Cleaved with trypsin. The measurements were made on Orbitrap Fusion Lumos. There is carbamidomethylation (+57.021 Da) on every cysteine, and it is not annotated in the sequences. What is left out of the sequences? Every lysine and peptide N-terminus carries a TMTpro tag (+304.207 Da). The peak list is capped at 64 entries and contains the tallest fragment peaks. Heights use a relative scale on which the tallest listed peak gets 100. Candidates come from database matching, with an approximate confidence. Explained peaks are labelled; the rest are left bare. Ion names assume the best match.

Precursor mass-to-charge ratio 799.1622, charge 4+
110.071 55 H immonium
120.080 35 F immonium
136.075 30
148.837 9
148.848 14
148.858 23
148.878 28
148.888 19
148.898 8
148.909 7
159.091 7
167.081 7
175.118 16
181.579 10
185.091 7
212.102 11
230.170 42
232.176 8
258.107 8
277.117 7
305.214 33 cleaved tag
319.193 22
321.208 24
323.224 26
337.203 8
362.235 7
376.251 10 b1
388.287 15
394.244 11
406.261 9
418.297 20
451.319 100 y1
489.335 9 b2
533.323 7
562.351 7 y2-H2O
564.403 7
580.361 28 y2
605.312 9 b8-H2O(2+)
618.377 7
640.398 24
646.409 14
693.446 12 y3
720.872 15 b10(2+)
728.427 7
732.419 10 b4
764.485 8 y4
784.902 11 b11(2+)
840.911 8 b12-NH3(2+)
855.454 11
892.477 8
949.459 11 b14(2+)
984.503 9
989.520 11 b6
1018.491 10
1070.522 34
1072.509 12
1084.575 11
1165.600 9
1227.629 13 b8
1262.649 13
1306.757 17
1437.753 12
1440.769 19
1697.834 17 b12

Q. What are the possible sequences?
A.
  ALQDQEHTVNQEAEQFEQAIEK [99%]